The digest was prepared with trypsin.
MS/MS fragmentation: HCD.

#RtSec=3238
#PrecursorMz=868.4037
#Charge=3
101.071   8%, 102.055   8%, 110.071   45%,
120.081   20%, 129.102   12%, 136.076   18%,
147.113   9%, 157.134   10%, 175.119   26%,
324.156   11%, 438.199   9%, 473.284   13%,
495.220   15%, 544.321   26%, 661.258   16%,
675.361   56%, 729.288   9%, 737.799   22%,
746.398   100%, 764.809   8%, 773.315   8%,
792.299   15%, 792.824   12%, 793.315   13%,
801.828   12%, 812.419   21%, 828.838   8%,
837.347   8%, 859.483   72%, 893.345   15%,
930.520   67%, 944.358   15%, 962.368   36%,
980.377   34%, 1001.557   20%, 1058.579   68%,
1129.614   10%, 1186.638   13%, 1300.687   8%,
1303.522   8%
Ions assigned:
mz,ion
175.119,y1
473.284,y4
544.321,y5
675.361,y6
746.398,y7
859.483,y8
930.520,y9
1001.557,y10
1058.579,y11
1129.614,y12
1186.638,y13
1300.687,y14
812.419,y17 2+
661.258,b6
792.299,b7
893.345,b8
980.377,b9
1303.522,b12
737.799,b14 2+
773.315,b15 2+
801.828,b16 2+
837.347,b17 2+
962.368,b9-H2O
729.288,b14-NH3 2+
764.809,b15-NH3 2+
792.824,b16-H2O 2+
793.315,b16-NH3 2+
828.838,b17-NH3 2+
324.156,internal PPE
438.199,internal PPEN
495.220,internal PPENG
102.055,imm. E
110.071,imm. H
136.076,imm. Y
Call: SSDAYHMTSPPENGAGAALAMANALR
Probability: 99%
Competing matches: nothing close
Modified residues: none | Elemental formula: C108H171N33O38S2 | Precursor error: -0.4 ppm | Matched intensity: 92% | Bond coverage: 16 of 25 | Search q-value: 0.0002 | Cleavage: one end was not made by the enzyme | Order not fixed by the main ion series: S1-H6, P10-E12, N23-L25